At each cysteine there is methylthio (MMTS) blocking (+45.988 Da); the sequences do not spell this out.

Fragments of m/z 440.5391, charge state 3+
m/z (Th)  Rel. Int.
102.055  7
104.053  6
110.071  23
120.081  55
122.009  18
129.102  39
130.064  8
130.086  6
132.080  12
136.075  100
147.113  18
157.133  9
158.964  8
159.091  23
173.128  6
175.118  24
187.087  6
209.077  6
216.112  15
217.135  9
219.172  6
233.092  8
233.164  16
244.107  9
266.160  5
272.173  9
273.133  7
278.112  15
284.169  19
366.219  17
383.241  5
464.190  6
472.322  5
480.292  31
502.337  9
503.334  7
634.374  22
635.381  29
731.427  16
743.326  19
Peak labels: y1 +K at 147.11, y2 +H at 284.17, y3 +V at 383.24, y4 +P at 480.29, y6 +CN at 743.33, b2 +YN at 278.11, b3 +W at 464.19, y1-H2O at 129.10, y1-NH3 at 130.09, y2-H2O at 266.16, y3-NH3 at 366.22, H immonium at 110.07, Y immonium at 136.08, W immonium at 159.09
Assignment: YNWICNPVHK
Certainty: very strong, 99%
Modified residues: only the fixed ones
Molecular formula: C60H86N16O14S2
Calculated monoisotopic mass: 1318.5951 Da
Mass error: +0.3 ppm
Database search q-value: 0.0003
Organism: Saccharomyces cerevisiae
Precursor neutral mass: 1318.595 Da

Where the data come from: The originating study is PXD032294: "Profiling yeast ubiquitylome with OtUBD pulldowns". Sample origin: Saccharomyces cerevisiae. The sample: material: whole cell lysate, affinity pulldown eluate; medium: YPD; time: mid-exponential phase. The digest was prepared with trypsin. For these measurements the instrument was Q Exactive.